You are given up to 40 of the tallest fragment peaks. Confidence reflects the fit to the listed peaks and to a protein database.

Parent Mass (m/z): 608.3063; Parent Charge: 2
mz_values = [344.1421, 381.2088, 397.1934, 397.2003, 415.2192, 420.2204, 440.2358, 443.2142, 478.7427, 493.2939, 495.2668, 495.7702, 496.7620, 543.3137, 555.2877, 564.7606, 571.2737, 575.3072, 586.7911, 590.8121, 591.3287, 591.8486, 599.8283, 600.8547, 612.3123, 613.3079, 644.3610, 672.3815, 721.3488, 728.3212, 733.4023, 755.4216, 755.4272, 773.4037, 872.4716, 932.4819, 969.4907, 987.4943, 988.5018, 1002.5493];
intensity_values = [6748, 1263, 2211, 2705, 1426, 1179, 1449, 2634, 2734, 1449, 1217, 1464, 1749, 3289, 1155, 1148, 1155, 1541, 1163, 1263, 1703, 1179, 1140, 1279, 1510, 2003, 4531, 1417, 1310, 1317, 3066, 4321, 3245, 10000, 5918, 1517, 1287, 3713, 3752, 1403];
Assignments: 543.3137 -> y5; 644.3610 -> y6 +T; 773.4037 -> y7 +E; 872.4716 -> y8 +V; 987.4943 -> y9 +D; 344.1421 -> b3 +DLD; 443.2142 -> b4 +V; 969.4907 -> y9-H2O; 415.2192 -> a4; 988.5018 -> y9 isotope
Matches:
  DLDVETPADLK: 0.99
PTMs: none; Molecular formula: C52H86N12O21; Share of listed intensity explained: 46%; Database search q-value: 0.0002; Protein's organism: Phocaeicola dorei; Measured neutral mass: 1214.598 Da; Order not shown by the fragments: D1-L2, P7-K11

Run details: The sample is from Phocaeicola dorei CL02T00C15. Digestion: trypsin. The experiment used timsTOF Pro as its mass spectrometer.